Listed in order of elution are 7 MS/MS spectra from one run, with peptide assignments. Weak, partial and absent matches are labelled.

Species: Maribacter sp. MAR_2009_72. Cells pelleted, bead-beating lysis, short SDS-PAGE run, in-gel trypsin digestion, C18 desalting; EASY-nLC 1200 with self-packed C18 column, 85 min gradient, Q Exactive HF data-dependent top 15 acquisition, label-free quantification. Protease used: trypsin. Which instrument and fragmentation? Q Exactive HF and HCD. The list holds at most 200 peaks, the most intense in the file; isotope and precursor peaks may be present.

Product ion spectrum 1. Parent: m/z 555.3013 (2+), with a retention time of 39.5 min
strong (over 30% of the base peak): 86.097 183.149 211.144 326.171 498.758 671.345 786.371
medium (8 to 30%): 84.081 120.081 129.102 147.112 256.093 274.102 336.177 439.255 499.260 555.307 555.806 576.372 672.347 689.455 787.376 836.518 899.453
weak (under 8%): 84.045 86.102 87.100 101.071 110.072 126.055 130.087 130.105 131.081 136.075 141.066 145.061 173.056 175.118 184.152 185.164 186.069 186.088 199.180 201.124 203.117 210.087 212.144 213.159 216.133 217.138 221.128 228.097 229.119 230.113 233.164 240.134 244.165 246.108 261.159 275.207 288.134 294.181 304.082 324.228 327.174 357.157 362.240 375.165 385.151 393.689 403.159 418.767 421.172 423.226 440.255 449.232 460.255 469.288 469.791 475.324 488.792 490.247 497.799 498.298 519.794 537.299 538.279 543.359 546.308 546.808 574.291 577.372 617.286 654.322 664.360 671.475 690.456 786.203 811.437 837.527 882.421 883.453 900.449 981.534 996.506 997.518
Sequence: none found

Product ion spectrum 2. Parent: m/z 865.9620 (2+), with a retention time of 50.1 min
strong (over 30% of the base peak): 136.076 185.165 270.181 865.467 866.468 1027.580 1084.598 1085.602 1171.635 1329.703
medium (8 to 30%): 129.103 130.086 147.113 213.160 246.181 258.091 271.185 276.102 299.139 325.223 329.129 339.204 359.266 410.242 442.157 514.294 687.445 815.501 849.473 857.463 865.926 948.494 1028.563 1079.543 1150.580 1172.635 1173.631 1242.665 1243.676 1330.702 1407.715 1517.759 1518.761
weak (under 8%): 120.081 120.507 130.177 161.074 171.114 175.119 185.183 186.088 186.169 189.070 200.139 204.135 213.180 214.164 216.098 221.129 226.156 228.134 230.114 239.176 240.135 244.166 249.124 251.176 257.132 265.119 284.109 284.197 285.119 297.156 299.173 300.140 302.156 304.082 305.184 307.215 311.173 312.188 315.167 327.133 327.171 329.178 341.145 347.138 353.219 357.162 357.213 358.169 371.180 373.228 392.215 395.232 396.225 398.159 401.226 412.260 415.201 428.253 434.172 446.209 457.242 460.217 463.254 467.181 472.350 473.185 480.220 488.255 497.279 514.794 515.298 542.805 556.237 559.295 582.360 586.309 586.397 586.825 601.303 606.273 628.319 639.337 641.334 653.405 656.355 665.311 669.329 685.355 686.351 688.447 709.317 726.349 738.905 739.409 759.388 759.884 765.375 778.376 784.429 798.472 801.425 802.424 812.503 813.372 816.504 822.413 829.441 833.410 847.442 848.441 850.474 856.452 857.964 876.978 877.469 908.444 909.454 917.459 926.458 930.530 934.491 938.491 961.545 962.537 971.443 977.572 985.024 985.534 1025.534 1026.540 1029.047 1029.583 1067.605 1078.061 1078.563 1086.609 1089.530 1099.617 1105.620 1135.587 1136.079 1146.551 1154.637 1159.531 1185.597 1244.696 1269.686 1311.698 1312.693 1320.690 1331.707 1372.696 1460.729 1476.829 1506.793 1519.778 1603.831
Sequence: VIGMSASGPDQTNILVK at M+1, confident, 99%
Modifications: none
Residues the ladder does not order: V1-I2
Peak annotations: 270.181 [b3], 865.467 [precursor²⁺], 1171.635 [y11], 1084.598 [y10], 185.165 [a2], 1027.580 [y9], 1329.703 [y13], 1085.602 [y10+i], 1172.635 [y11+i], 213.160 [b2], 1330.702 [y13+i], 147.113 [y1], 1242.665 [y12], 1517.759 [y15], 1518.761 [y15+i], 359.266 [y3], 129.103 [y1-H2O], 246.181 [y2], 514.294 [y9²⁺], 815.501 [y7], 1243.676 [y12+i], 276.102 [GMS internal], 687.445 [y6], 1173.631 [y11+2i], 130.086 [y1-NH3], 258.091 [GMS-H2O internal], 271.185 [b3+i], 1331.707 [y13+2i], 1086.609 [y10+2i], 189.070 [GM internal], 373.228 [a4], 586.397 [y5], 798.472 [y7-NH3], 230.114 [QT internal], 1312.693 [y13-NH3], 347.138 [GMSA internal], 472.350 [y4], 1311.698 [y13-H2O], 816.504 [y7+i], 401.226 [b4], 1460.729 [y14], 759.388 [y15²⁺], 186.169 [a2+i], 856.452 [precursor-H2O²⁺], 488.255 [b5], 161.074 [GM-CO internal], 200.139 [NI-CO internal], 515.298 [y9²⁺+2i], 514.794 [y9²⁺+i], 542.805 [y10²⁺], 688.447 [y6+i], 171.114 [IG internal], 341.145 [PDQ internal], 656.355 [y13-H2O²⁺], 556.237 [PDQTN internal], 930.530 [y8], 302.156 [IGM internal], 228.134 [NI internal], 214.164 [b2+i], 628.319 [b7-H2O], 216.098 [TN internal], 457.242 [QTNI internal], 559.295 [b6], 759.884 [y15²⁺+i]

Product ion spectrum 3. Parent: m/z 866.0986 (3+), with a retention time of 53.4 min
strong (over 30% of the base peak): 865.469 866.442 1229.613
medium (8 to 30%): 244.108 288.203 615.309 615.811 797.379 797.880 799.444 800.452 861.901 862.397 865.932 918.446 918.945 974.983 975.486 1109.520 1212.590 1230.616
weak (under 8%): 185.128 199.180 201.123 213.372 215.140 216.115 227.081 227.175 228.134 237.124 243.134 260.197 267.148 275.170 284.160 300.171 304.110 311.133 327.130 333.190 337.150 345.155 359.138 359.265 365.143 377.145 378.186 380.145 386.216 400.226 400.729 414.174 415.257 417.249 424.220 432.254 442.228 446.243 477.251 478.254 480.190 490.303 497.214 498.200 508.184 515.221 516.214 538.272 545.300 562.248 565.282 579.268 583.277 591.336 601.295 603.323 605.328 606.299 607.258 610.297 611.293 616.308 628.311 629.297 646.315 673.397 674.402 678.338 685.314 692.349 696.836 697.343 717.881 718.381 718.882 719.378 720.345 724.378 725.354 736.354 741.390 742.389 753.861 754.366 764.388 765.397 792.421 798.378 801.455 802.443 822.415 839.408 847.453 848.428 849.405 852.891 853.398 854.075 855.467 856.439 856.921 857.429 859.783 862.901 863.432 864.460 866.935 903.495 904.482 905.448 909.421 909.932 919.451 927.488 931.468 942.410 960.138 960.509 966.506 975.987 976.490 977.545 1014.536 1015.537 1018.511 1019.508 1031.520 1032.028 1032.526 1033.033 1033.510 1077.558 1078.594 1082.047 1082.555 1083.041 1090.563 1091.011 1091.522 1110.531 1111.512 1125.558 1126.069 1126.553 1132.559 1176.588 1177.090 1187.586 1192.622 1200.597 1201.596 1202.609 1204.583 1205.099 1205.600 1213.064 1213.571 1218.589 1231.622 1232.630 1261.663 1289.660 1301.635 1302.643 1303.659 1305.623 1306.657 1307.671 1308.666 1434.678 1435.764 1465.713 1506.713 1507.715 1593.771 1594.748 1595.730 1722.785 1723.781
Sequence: WGTSTILIESGGYPNDTEKQEIR at M+2, confident, 99%
Modifications: none
Residues the ladder does not order: I22-R23
Peak annotations: 1229.613 [y10], 1230.616 [y10+i], 615.309 [y10²⁺], 975.486 [y17²⁺+i], 918.446 [y16²⁺], 615.811 [y10²⁺+i], 918.945 [y16²⁺+i], 974.983 [y17²⁺], 288.203 [y2], 797.379 [y14²⁺], 244.108 [b2], 797.880 [y14²⁺+i], 1212.590 [y10-NH3], 862.397 [y15²⁺+i], 861.901 [y15²⁺], 1231.622 [y10+2i], 919.451 [y16²⁺+2i], 975.987 [y17²⁺+2i], 903.495 [y7], 1032.526 [y18²⁺+2i], 1593.771 [y14], 673.397 [y5], 754.366 [y13²⁺+i], 976.490 [y17²⁺+3i], 1031.520 [y18²⁺], 1201.596 [b22-H2O²⁺], 345.155 [b3], 862.901 [y15²⁺+2i], 1506.713 [y13], 853.398 [y15-NH3²⁺], 545.300 [y4], 616.308 [y10²⁺+2i], 1126.069 [y20²⁺+i], 753.861 [y13²⁺], 1032.028 [y18²⁺+i], 1722.785 [y15], 628.311 [b6-H2O], 1082.555 [y19²⁺+i], 227.175 [IL internal], 741.390 [b7-H2O], 1723.781 [y15+i], 1507.715 [y13+i], 1125.558 [y20²⁺], 696.836 [y11²⁺], 798.378 [y14²⁺+2i], 327.130 [PND internal], 1204.583 [y22²⁺], 215.140 [TI internal], 199.180 [IL-CO internal], 1232.630 [y10+3i], 1018.511 [y8], 1082.047 [y19²⁺], 243.134 [IE internal], 1019.508 [y8+i], 515.221 [b5-H2O], 802.443 [y6], 1033.033 [y18²⁺+3i], 852.891 [y15-H2O²⁺], 417.249 [y3], 742.389 [b7-H2O+i], 697.343 [y11²⁺+i], 1132.559 [y9], 909.421 [y16-H2O²⁺], 216.115 [a2], 400.226 [y3-NH3], 415.257 [STIL internal], 646.315 [b6], 365.143 [SGGY internal], 685.314 [PNDTEK internal], 414.174 [b4-H2O], 674.402 [y5+i], 606.299 [y10-H2O²⁺], 725.354 [y12²⁺]

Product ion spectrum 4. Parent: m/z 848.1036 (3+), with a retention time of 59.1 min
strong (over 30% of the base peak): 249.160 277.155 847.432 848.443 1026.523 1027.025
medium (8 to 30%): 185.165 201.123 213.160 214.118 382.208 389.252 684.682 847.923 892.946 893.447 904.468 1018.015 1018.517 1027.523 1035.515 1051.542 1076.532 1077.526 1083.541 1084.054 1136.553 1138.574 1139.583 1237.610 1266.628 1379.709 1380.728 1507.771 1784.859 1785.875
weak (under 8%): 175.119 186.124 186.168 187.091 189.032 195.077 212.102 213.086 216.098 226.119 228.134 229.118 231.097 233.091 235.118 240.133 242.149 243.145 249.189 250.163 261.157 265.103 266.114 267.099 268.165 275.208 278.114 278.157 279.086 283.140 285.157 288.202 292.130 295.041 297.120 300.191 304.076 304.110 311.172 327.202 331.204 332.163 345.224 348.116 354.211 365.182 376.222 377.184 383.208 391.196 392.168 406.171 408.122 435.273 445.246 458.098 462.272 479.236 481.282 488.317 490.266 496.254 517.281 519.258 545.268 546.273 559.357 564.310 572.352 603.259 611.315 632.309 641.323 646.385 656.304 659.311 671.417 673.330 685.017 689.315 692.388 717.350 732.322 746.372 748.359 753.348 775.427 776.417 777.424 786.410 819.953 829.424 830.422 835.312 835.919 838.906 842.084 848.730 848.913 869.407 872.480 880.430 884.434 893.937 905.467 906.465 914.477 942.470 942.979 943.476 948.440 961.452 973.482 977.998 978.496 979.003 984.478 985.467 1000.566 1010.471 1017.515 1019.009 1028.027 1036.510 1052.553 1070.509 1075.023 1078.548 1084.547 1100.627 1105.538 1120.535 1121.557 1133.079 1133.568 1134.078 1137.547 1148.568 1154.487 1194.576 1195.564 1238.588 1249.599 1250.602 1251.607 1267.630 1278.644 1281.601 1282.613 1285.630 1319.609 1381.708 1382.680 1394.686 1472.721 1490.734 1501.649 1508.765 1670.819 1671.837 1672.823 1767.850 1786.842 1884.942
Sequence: YIVNPAVNYQLQSFEESAVNKK at M+1, confident, 99%
Modifications: none
Residues the ladder does not order: Y1-I2
Peak annotations: 249.160 [a2], 277.155 [b2], 1026.523 [y18²⁺], 1027.025 [y18²⁺+i], 1027.523 [y18²⁺+2i], 1138.574 [y10], 185.165 [IV-CO internal], 1379.709 [y12], 1266.628 [y11], 1139.583 [y10+i], 382.208 [VNPA internal], 214.118 [VN internal], 213.160 [IV internal], 1784.859 [y15], 1051.542 [y9], 1785.875 [y15+i], 1083.541 [y19²⁺], 389.252 [y3], 1018.015 [y18-NH3²⁺], 893.447 [y15²⁺+i], 904.468 [y8], 892.946 [y15²⁺], 1507.771 [y13], 1018.517 [y18-NH3²⁺+i], 250.163 [a2+i], 212.102 [NP internal], 1267.630 [y11+i], 376.222 [b3], 1249.599 [y11-NH3], 283.140 [NPA internal], 278.157 [b2+i], 673.330 [PAVNYQ internal], 775.427 [y7], 942.470 [y16²⁺], 1250.602 [y11-NH3+i], 1490.734 [b13], 942.979 [y16²⁺+i], 646.385 [y6], 268.165 [PAV internal], 978.496 [y17²⁺+i], 406.171 [NYQ internal], 1508.765 [y13+i], 1028.027 [y18²⁺+3i], 1670.819 [y14], 1133.079 [y20²⁺], 1671.837 [y14+i], 488.317 [y4], 977.998 [y17²⁺], 1121.557 [y10-NH3], 216.098 [QS internal], 545.268 [PAVNY internal], 1017.515 [b9-NH3], 559.357 [y5], 243.145 [NK internal], 186.124 [VN-CO internal], 278.114 [NY internal], 311.172 [VNP internal], 943.476 [y16²⁺+2i], 327.202 [IVN internal], 490.266 [b4], 905.467 [y8+i], 292.130 [YQ internal], 242.149 [QL internal], 1767.850 [y15-NH3], 519.258 [NYQL internal], 275.208 [y2], 1251.607 [y11-NH3+2i], 884.434 [y15-NH3²⁺], 377.184 [VNY internal], 1075.023 [y19-NH3²⁺], 979.003 [y17²⁺+2i], 1052.553 [y9+i], 835.919 [y14²⁺], 383.208 [VNPA internal+i], 186.168 [IV-CO internal+i], 842.084 [precursor-NH3³⁺], 641.323 [b6-NH3], 546.273 [PAVNY internal+i], 462.272 [a4], 285.157 [AVN internal]

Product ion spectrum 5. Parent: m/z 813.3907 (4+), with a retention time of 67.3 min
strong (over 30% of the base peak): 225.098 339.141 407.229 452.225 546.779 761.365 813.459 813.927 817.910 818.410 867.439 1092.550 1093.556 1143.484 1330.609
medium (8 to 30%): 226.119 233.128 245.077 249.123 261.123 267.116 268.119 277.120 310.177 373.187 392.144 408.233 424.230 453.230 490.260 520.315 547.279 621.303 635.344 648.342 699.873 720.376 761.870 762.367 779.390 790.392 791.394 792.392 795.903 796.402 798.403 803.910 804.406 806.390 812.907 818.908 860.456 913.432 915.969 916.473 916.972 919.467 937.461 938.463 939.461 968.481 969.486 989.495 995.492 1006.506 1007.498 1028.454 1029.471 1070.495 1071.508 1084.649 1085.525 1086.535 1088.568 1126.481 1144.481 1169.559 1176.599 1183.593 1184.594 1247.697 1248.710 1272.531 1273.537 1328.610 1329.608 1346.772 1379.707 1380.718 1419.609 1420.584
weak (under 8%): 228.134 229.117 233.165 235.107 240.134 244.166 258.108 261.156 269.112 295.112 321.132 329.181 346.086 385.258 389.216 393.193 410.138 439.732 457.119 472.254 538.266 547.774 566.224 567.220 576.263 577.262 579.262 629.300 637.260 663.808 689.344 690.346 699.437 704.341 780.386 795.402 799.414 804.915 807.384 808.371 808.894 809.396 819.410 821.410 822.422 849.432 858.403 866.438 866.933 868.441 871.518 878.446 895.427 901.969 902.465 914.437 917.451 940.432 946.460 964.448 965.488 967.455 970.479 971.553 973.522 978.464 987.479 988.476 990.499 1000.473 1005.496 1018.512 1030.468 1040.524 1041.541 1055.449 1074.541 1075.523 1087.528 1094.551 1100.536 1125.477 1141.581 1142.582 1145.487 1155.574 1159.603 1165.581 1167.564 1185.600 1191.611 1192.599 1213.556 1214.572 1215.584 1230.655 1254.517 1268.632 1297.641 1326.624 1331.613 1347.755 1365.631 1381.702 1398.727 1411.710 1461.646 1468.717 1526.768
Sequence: SHNIPVMVQYTHNLPVFEDDDYDLPYK at M+1, confident, 99%
Modifications: none
Residues the ladder does not order: S1-H2, P5-V6, T11-H12, Y26-K27
Peak annotations: 407.229 [y3], 452.225 [b4], 817.910 [b14²⁺], 818.410 [b14²⁺+i], 225.098 [b2], 339.141 [b3], 1143.484 [y9], 761.365 [b13²⁺], 1144.481 [y9+i], 520.315 [y4], 915.969 [b16²⁺], 798.403 [y6], 1006.506 [b9], 1028.454 [y8], 818.908 [b14²⁺+2i], 916.473 [b16²⁺+i], 1272.531 [y10], 761.870 [b13²⁺+i], 913.432 [y7], 424.230 [a4], 408.233 [y3+i], 310.177 [y2], 916.972 [b16²⁺+2i], 635.344 [y5], 392.144 [FED internal], 779.390 [b7], 1419.609 [y11], 762.367 [b13²⁺+2i], 1273.537 [y10+i], 453.230 [b4+i], 1126.481 [y9-H2O+i], 648.342 [b6], 860.456 [b8-H2O], 989.495 [b17²⁺], 1169.559 [b10], 1254.517 [y10-H2O], 389.216 [y3-H2O], 866.933 [b15²⁺+i], 1145.487 [y9+2i], 819.410 [b14²⁺+3i], 914.437 [y7+i], 1142.582 [a10+i], 866.438 [b15²⁺], 878.446 [b8], 1125.477 [y9-H2O], 1141.581 [a10], 704.341 [b12²⁺], 439.732 [b8²⁺], 346.086 [DDD internal], 1365.631 [b23²⁺], 895.427 [y7-H2O], 808.371 [y13²⁺], 321.132 [b3-H2O]

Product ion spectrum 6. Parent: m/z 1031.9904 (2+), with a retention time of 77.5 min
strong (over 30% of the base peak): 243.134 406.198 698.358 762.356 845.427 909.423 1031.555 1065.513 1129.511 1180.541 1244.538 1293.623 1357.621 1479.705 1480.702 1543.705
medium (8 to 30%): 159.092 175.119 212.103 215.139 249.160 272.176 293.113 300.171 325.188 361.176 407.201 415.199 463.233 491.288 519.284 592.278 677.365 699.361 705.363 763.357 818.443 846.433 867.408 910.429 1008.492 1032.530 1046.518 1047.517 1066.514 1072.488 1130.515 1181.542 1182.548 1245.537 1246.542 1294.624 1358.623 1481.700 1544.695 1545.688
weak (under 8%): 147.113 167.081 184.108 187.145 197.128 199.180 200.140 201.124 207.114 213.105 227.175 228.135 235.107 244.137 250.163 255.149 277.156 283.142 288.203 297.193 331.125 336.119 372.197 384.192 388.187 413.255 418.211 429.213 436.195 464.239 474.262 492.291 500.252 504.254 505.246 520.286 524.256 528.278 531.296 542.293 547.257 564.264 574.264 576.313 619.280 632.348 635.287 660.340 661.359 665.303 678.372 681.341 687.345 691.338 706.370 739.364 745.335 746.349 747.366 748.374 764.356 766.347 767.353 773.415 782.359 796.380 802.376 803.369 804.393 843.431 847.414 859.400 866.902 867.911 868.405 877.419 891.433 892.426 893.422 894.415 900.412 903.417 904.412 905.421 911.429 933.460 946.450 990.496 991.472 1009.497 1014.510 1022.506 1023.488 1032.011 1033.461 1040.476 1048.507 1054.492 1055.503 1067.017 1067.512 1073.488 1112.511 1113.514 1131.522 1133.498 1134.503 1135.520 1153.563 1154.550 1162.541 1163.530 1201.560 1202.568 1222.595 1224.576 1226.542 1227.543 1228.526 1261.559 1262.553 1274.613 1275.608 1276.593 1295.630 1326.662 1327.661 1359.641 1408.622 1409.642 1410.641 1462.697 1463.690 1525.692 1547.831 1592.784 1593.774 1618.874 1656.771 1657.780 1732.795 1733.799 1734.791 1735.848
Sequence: LEYIWLDGYFPTQNM[+15.9949]R at M+1, confident, 99%
Modifications: oxidation on M15
Residues the ladder does not order: L1-E2, N14-M15
Peak annotations: 406.198 [b3], 762.356 [y6], 243.134 [b2], 698.358 [y6-CH4SO], 1180.541 [y10-CH4SO], 1065.513 [y9-CH4SO], 1244.538 [y10], 1479.705 [y12-CH4SO], 1129.511 [y9], 1293.623 [y11-CH4SO], 909.423 [y7], 1357.621 [y11], 845.427 [y7-CH4SO], 1480.702 [y12-CH4SO+i], 1543.705 [y12], 1181.542 [y10-CH4SO+i], 763.357 [y6+i], 1066.514 [y9-CH4SO+i], 249.160 [YI-CO internal], 1294.624 [y11-CH4SO+i], 1544.695 [y12+i], 1245.537 [y10+i], 1130.515 [y9+i], 159.092 [immonium W], 1358.623 [y11+i], 705.363 [b5], 300.171 [IW internal], 407.201 [b3+i], 519.284 [b4], 491.288 [a4], 699.361 [y6-CH4SO+i], 910.429 [y7+i], 175.119 [y1], 272.176 [IW-CO internal], 215.139 [a2], 846.433 [y7-CH4SO+i], 1008.492 [y8-CH4SO], 592.278 [EYIW internal], 463.233 [YIW internal], 1072.488 [y8], 1246.542 [y10+2i], 818.443 [b6], 677.365 [a5], 1182.548 [y10-CH4SO+2i], 1481.700 [y12-CH4SO+2i], 1545.688 [y12+2i], 415.199 [WLD internal], 293.113 [EY internal], 1131.522 [y9+2i], 436.195 [y3], 244.137 [b2+i], 706.370 [b5+i], 564.264 [y4], 745.335 [y6-NH3], 1067.512 [y9-CH4SO+2i], 1054.492 [y8-H2O], 277.156 [YI internal], 372.197 [y3-CH4SO], 764.356 [y6+2i], 1009.497 [y8-CH4SO+i], 1073.488 [y8+i], 1592.784 [y13-CH4SO], 990.496 [b8], 1153.563 [b9], 1295.630 [y11-CH4SO+2i], 1656.771 [y13], 388.187 [b3-H2O], 1227.543 [y10-H2O+i], 911.429 [y7+2i], 1593.774 [y13-CH4SO+i], 1226.542 [y10-H2O], 665.303 [y5], 687.345 [b5-H2O], 413.255 [IWL internal], 336.119 [DGY internal], 520.286 [b4+i], 250.163 [YI-CO internal+i], 678.372 [a5+i], 1055.503 [y8-H2O+i], 1657.780 [y13+i], 492.291 [a4+i], 464.239 [YIW internal+i], 1525.692 [y12-H2O]

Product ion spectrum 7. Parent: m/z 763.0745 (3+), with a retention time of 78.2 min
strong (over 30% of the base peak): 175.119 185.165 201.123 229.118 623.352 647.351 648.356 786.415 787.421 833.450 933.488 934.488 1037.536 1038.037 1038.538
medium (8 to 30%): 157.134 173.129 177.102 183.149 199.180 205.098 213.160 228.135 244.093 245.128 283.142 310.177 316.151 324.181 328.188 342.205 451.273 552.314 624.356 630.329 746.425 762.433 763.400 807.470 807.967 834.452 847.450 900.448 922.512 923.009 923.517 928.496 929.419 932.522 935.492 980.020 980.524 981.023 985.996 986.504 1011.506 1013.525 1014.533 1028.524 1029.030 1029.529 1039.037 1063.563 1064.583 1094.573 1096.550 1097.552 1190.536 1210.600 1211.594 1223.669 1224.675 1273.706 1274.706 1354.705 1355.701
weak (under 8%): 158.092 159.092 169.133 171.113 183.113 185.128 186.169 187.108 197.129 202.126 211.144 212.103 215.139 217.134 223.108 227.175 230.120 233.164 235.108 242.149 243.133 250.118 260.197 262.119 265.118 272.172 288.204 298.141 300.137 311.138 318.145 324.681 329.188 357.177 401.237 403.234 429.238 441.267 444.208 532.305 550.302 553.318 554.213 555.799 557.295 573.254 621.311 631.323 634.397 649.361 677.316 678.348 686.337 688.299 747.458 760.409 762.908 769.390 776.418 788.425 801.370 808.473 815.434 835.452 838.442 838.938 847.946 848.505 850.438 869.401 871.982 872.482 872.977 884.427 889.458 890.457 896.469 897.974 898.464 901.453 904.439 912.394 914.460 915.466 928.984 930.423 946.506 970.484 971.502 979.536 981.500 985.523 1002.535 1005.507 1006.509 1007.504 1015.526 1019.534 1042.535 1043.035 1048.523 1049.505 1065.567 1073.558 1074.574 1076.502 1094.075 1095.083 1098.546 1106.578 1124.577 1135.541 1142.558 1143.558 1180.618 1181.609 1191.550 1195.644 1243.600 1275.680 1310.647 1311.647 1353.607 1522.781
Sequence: VIDDTEARLPLMVSVPFIDR at M+1, confident, 99%
Modifications: none
Residues the ladder does not order: A7-R8, I18-D19
Peak annotations: 647.351 [y5], 1038.037 [y18²⁺+i], 1037.536 [y18²⁺], 185.165 [a2], 1038.538 [y18²⁺+2i], 833.450 [y7], 933.488 [b17-H2O²⁺], 201.123 [ID-CO internal], 175.119 [y1], 229.118 [ID internal], 648.356 [y5+i], 922.512 [y16²⁺], 213.160 [b2], 834.452 [y7+i], 980.020 [y17²⁺], 932.522 [y8], 980.524 [y17²⁺+i], 923.009 [y16²⁺+i], 1013.525 [b9], 1223.669 [b11], 1039.037 [y18²⁺+3i], 1354.705 [b12], 807.470 [y14²⁺], 324.181 [y5²⁺], 807.967 [y14²⁺+i], 1063.563 [y9], 328.188 [b3], 746.425 [y6], 1224.675 [b11+i], 1029.030 [y18-H2O²⁺+i], 923.517 [y16²⁺+2i], 183.149 [LP-CO internal], 900.448 [b8], 1273.706 [y11], 1355.701 [b12+i], 981.023 [y17²⁺+2i], 1029.529 [y18-H2O²⁺+2i], 1094.573 [y19²⁺+i], 310.177 [b3-H2O], 1274.706 [y11+i], 1028.524 [y18-H2O²⁺], 1014.533 [b9+i], 245.128 [PF internal], 630.329 [y5-NH3], 872.482 [y15²⁺+i], 211.144 [LP internal], 871.982 [y15²⁺], 158.092 [y1-NH3], 808.473 [y14²⁺+2i], 550.302 [y4], 217.134 [PF-CO internal], 403.234 [y3], 197.129 [VP internal], 1095.083 [y19²⁺+2i], 971.502 [y17-NH3²⁺], 186.169 [a2+i], 835.452 [y7+2i], 901.453 [b8+i], 555.799 [b10²⁺], 1094.075 [y19²⁺], 329.188 [b3+i], 649.361 [y5+2i], 1522.781 [b14-H2O], 230.120 [ID internal+i], 202.126 [ID-CO internal+i], 169.133 [VP-CO internal], 187.108 [VS internal], 324.681 [y5²⁺+i], 815.434 [y7-H2O], 872.977 [y15²⁺+2i]